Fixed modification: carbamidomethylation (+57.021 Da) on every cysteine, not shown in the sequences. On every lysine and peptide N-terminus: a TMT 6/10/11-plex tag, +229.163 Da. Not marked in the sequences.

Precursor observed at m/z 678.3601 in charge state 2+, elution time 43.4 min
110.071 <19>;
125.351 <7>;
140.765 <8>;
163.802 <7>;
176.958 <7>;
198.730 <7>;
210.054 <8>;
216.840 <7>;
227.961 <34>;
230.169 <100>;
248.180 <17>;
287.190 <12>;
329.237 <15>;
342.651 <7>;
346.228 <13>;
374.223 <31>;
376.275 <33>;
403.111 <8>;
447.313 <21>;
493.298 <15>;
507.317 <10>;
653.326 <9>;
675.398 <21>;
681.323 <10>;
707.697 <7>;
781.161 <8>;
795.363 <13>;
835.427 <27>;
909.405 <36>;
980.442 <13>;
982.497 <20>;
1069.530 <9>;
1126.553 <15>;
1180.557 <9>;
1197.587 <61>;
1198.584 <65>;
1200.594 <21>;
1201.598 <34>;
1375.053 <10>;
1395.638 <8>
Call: GSFCGGNAK
How sure: very strong
Alternatives: -
Mods: only the fixed ones; Molecular formula: C52[13C]8H96N14[15N]2O17S; Backbone bonds with an ion: 7 of 8; Protein's organism: Drosophila melanogaster; Measured neutral mass: 1354.706 Da; Order not shown by the fragments: none
Peak labels:
230.169  intact tag
287.190  b1
346.228  a2
374.223  b2
376.275  y1
447.313  y2
493.298  a3
653.326  a4
675.398  y5
681.323  b4
795.363  b6
835.427  y6
909.405  b7
980.442  b8
982.497  y7
1069.530  y8

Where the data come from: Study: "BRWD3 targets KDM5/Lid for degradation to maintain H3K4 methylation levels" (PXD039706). The sample was prepared from Drosophila melanogaster. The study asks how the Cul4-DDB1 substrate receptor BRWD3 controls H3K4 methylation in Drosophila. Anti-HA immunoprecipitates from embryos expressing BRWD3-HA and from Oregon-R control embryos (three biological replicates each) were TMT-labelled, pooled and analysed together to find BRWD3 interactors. The sample: material: embryos; time: 18-24 h after egg laying; extract: anti-HA immunoprecipitation; mixed conditions: BRWD3-HA IP and Oregon-R control IP, 3 replicates each. The digest was prepared with trypsin. Peptides were fragmented with HCD and the spectra were recorded on Orbitrap Fusion.